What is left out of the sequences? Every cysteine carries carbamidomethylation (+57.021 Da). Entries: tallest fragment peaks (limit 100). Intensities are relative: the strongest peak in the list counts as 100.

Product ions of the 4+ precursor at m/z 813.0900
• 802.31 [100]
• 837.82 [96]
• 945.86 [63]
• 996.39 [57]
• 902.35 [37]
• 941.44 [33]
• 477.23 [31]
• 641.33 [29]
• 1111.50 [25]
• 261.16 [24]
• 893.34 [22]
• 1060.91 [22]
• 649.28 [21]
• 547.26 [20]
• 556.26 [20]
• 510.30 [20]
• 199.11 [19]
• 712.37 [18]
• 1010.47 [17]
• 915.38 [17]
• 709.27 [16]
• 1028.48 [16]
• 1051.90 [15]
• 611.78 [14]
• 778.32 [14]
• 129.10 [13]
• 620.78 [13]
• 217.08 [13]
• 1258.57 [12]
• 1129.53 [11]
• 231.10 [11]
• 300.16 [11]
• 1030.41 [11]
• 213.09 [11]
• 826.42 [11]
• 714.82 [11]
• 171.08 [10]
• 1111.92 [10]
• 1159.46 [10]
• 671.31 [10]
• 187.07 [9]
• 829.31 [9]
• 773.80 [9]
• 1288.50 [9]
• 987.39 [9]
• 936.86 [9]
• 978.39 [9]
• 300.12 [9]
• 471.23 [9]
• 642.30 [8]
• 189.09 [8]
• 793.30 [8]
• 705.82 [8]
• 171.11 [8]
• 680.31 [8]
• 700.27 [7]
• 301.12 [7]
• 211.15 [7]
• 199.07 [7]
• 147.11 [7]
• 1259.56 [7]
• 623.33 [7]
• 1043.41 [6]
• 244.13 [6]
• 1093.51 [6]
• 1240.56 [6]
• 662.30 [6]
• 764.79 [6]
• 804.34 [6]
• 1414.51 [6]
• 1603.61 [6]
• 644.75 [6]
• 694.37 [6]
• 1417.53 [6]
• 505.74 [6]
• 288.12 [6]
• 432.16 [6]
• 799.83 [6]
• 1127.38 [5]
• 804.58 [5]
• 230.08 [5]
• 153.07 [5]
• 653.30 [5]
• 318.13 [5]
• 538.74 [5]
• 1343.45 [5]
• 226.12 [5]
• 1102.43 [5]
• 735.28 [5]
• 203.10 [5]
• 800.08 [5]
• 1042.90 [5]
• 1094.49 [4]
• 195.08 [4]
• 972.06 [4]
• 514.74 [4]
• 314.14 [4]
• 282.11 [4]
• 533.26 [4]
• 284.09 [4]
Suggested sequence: TPTPLMANDSTETSEAGEEEEDHEGDSENK (95%); or PTTPLMANDSTETSEAGEEEEDHEGDSENK (5%)
The peaks leave doubt about the order of one residue pair.
Modified residues: none
Elemental formula: C128H197N35O62S
Monoisotopic mass: 3248.3059 Da
Bond coverage: 25 of 29
From protein: Synaptic vesicle membrane protein VAT-1 homolog-like (VAT1L, Q9HCJ6)
Taxon: Homo sapiens
Precursor neutral mass: 3248.331 Da
Order taken from the database: T1-P2, P4-L5, G25-D26, S27-E28
Ion assignments (top candidate):
147.11 → y1
261.16 → y2
477.23 → y4
649.28 → y6
778.32 → y7
915.38 → y8
1030.41 → y9
1159.46 → y10
1288.50 → y11
644.75 → y11²⁺
1417.53 → y12
709.27 → y12²⁺
773.80 → y13²⁺
1603.61 → y14
802.31 → y14²⁺
837.82 → y15²⁺
902.35 → y16²⁺
945.86 → y17²⁺
996.39 → y18²⁺
1060.91 → y19²⁺
199.11 → b2
300.16 → b3
510.30 → b5
641.33 → b6
712.37 → b7
826.42 → b8
941.44 → b9
1028.48 → b10
1129.53 → b11
1258.57 → b12
129.10 → y1-H2O
244.13 → y2-NH3
288.12 → y5-NH3²⁺
700.27 → y12-H2O²⁺
764.79 → y13-H2O²⁺
793.30 → y14-H2O²⁺
829.31 → y15-NH3²⁺
893.34 → y16-H2O²⁺
936.86 → y17-H2O²⁺
987.39 → y18-H2O²⁺
1051.90 → y19-H2O²⁺
1102.43 → y20-H2O²⁺
623.33 → b6-H2O
694.37 → b7-H2O
1010.47 → b10-H2O
1240.56 → b12-H2O
171.11 → a2
171.08 → internal ST-H2O
187.07 → internal GE
189.09 → internal ST
199.07 → internal SE-H2O
203.10 → internal TE-CO
211.15 → internal PL
213.09 → internal TE-H2O
217.08 → internal SE
230.08 → internal ND
231.10 → internal TE
300.12 → internal STE-H2O
301.12 → internal AND
318.13 → internal STE
432.16 → internal MAND

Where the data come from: The sample was obtained from Homo sapiens. Protein digestion was performed with trypsin. Fragmentation method: HCD.